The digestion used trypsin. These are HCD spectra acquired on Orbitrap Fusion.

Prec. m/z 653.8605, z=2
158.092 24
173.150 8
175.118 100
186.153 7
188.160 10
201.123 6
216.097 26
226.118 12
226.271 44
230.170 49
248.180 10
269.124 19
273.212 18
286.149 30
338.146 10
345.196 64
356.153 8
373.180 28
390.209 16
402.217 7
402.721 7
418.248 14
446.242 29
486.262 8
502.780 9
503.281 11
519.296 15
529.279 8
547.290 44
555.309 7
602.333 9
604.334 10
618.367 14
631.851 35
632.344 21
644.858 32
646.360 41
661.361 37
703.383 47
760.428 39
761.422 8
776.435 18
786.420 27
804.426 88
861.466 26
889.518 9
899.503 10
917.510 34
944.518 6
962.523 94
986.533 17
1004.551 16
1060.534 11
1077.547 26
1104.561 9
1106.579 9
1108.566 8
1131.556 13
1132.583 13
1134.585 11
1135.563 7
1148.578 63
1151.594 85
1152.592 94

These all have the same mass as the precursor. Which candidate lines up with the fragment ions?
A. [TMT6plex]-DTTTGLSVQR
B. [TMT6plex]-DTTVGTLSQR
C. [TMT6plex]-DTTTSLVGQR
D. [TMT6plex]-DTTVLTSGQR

[TMT6plex]-DTTVGTLSQR, listed as B. Matching the b and y ions to the spectrum gives 9 for A, 14 for B, 9 for C and 11 for D.

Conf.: 0.99
Marked peaks: 175.118: y1, 390.209: y3, 604.334: y5, 661.361: y6, 760.428: y7, 962.523: y9, 345.196: b1, 446.242: b2, 547.290: b3, 646.360: b4, 703.383: b5, 804.426: b6, 917.510: b7, 1004.551: b8, 158.092: y1-NH3, 286.149: y2-NH3, 373.180: y3-NH3, 486.262: y4-NH3, 944.518: y9-H2O, 529.279: b3-H2O, 786.420: b6-H2O, 899.503: b7-H2O, 986.533: b8-H2O, 418.248: a2, 519.296: a3, 618.367: a4, 776.435: a6, 889.518: a7, 644.858: parent-H2O^2, 201.123: internal-TV, 216.097: internal-SQ, 230.170: tag ion